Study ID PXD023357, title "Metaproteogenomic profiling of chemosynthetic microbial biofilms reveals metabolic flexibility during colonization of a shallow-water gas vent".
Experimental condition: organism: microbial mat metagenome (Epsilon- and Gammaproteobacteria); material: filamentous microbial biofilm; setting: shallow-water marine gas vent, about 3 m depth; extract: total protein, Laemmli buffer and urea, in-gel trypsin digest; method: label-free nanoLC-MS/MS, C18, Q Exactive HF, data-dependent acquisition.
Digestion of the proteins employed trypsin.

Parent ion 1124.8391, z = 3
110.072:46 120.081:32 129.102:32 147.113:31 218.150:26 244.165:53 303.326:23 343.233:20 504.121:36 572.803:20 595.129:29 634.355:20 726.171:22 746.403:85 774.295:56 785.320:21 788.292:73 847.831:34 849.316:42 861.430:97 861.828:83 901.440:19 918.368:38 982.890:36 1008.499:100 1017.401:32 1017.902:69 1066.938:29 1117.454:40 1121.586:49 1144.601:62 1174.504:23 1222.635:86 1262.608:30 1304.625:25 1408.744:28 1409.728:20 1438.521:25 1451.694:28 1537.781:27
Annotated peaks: 110.072: immonium H, 120.081: immonium F, 129.102: y1-H2O, 147.113: y1, 218.150: y2, 746.403: y7, 785.320: b7-CH4SO, 788.292: b13++, 849.316: b7, 861.430: y8, 861.828: b14++, 918.368: b15++, 982.890: b16++, 1008.499: y9, 1017.401: b17-H2O++, 1017.902: b17-NH3++, 1066.938: b18-H2O++, 1117.454: b19-H2O++, 1121.586: y10, 1174.504: b20-NH3++, 1222.635: y11, 1262.608: y22++, 1408.744: y13, 1438.521: b12, 1537.781: y14
Top hit: M[Oxidation]GNEYTHPDDFDHFIESVTLFN[Deamidated]GETQLAK
How sure: good, 85%
Also possible: MGNEYTH[Oxidation]PDDFDHFIESVTLFN[Deamidated]GETQLAK, speculative, 5%
Modified residues: oxidation on M1 and deamidation on N22 | Formula: C149H214N36O52S | Share of listed intensity explained: 72% | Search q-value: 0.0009